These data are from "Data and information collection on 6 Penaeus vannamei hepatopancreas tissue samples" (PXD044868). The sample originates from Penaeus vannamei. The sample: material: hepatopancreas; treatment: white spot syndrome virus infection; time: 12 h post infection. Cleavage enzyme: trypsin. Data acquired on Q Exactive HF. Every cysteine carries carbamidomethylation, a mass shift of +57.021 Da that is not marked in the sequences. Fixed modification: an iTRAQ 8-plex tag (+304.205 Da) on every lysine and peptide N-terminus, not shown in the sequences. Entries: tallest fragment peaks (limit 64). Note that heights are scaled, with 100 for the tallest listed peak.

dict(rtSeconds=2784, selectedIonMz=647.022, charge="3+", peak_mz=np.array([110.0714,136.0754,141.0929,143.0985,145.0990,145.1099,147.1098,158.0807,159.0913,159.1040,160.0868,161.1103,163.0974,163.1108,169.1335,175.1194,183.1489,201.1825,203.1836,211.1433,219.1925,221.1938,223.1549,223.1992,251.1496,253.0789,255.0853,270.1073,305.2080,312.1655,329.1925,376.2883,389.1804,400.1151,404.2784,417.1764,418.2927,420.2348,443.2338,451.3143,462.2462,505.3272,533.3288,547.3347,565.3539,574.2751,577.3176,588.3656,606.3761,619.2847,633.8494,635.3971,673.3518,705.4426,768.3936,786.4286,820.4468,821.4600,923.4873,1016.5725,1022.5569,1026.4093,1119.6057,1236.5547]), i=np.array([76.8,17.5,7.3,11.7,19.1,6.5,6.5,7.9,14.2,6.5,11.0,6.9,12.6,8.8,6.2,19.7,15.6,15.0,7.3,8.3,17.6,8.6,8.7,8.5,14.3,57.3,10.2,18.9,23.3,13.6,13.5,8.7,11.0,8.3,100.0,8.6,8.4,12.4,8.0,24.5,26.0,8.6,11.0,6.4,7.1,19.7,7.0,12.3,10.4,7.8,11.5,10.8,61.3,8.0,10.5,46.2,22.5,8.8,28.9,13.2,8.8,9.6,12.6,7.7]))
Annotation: 404.2784 = b(1), 110.0714 = imm H, 673.3518 = y(6), 786.4286 = y(7), 923.4873 = y(8), 462.2462 = y(8) 2+, 820.4468 = b(5), 574.2751 = y(5), 175.1194 = y(1), 270.1073 = PGD internal, 251.1496 = HL internal, 312.1655 = y(3)-NH3, 329.1925 = y(3), 1016.5725 = b(7), 1119.6057 = y(10), 633.8494 = b(9) 2+, 768.3936 = y(14) 2+, 1022.5569 = y(9), 223.1549 = HL-CO internal, 376.2883 = a(1), 417.1764 = PGDF internal, 443.2338 = y(4), 577.3176 = b(8) 2+
Interpretation: VPGDFPVHLVMNPGR
Estimated confidence: almost certain
Lower-ranked matches: nothing close
PTMs: only the fixed ones; Formula: C81[13C]7H139N24[15N]O22S; Calculated monoisotopic mass: 1938.0452 Da; Matched intensity: 53%; Cleavages seen: 10 of 14; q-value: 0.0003; Order not shown by the fragments: P2-F5, P13-G14